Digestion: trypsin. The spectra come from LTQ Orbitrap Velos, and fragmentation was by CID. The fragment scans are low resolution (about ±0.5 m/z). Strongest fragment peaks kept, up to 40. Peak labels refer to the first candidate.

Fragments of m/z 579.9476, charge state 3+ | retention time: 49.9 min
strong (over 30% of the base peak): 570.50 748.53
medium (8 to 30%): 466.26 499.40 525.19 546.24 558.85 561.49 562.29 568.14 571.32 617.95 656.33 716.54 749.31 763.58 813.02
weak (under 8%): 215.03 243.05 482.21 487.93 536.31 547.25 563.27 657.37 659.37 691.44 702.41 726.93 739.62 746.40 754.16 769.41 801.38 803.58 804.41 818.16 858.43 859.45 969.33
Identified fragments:
ion	m/z
y5	525.19
y6 +M	656.33
y7 +L	769.41
y11++	617.95
y12++ +M[+15.9949]	691.44
y13++ +N	748.53
y13+++	499.40
y14++ +E	813.02
b2 +LE	243.05
b6	754.16
b8 +SQ	969.33
a2	215.03
y6 isotope	657.37
Best candidate: LENM[+15.9949]SYSQLMGALHK (firm)
Mods: oxidation on M4; Formula: C74H120N20O24S2; Bond coverage: 8 of 14; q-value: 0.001; Precursor neutral mass: 1736.821 Da; Order taken from the database: S5-Y6, S7-Q8, G11-K15